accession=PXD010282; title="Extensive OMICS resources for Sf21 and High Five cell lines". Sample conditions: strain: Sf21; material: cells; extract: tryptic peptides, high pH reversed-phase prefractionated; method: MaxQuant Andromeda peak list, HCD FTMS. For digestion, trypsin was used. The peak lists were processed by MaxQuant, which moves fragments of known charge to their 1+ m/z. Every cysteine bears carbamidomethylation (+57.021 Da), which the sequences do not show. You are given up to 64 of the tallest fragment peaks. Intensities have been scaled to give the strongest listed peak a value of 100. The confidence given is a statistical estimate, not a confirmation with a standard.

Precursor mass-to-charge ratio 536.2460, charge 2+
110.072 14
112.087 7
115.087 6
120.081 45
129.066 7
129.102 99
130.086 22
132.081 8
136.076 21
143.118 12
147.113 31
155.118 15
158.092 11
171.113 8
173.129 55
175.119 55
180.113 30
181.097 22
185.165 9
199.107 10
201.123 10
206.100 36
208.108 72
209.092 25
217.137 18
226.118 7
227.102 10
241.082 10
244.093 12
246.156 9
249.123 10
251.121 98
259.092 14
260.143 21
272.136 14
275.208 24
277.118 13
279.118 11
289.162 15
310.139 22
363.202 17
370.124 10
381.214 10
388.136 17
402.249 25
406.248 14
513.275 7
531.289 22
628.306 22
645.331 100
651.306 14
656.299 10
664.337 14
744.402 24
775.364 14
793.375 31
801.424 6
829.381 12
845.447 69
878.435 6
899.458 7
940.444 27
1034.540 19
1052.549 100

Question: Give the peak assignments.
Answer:
  147.113 y1
  275.208 y2
  406.248 y3
  664.337 y5
  793.375 y6
  940.444 y7
  279.118 b2
  129.102 y1-H2O
  130.086 y1-NH3
  775.364 y6-H2O
  251.121 a2
  370.124 int. EEE-H2O
  388.136 int. EEE
  120.081 imm F

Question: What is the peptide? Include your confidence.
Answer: MFEEEMKK
Assignment confidence: 99%

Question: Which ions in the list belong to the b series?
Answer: b2.

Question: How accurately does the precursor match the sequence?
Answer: Calculation gives m/z 536.2461, hence an error of -0.2 ppm.